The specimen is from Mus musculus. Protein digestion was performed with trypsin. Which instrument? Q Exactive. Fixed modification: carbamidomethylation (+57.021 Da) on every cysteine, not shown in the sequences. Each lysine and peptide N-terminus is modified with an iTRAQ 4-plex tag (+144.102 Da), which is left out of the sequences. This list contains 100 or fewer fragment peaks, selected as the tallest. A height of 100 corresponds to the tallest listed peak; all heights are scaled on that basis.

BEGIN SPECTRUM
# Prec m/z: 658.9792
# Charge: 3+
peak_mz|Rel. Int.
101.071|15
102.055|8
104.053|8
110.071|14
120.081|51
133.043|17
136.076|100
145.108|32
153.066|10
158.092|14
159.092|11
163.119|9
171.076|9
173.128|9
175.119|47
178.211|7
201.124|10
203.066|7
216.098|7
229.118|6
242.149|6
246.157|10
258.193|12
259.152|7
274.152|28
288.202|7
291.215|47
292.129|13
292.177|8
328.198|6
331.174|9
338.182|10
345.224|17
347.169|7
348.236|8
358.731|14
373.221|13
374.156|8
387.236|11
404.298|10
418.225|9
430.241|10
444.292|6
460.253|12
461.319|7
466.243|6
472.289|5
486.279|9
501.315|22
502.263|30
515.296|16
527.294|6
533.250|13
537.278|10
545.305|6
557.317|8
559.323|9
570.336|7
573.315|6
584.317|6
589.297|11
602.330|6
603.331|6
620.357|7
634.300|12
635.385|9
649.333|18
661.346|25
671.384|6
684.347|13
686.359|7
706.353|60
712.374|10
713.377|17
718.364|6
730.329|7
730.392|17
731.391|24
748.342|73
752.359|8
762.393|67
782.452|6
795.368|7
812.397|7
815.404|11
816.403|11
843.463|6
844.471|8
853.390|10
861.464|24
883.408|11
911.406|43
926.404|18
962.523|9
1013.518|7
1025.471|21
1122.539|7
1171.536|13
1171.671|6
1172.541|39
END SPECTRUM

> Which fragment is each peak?
mz,ion
175.119,y1
288.202,y2
345.224,y3
444.292,y4
501.315,y5
661.346,y6
331.174,y6++
762.393,y7
861.464,y8
1122.539,y10
274.152,b1
373.221,b2
502.263,b3
649.333,b4
706.353,b5
853.390,b6
158.092,y1-NH3
328.198,y3-NH3
246.157,a1
102.055,imm. E
104.053,imm. M
120.081,imm. F
133.043,imm. C(cam)
145.108,whole tag

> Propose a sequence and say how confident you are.
* EVEFGM(+15.99)CTVTCGVGIR: 99%

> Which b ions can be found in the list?
b1, b2, b3, b4, b5 and b6.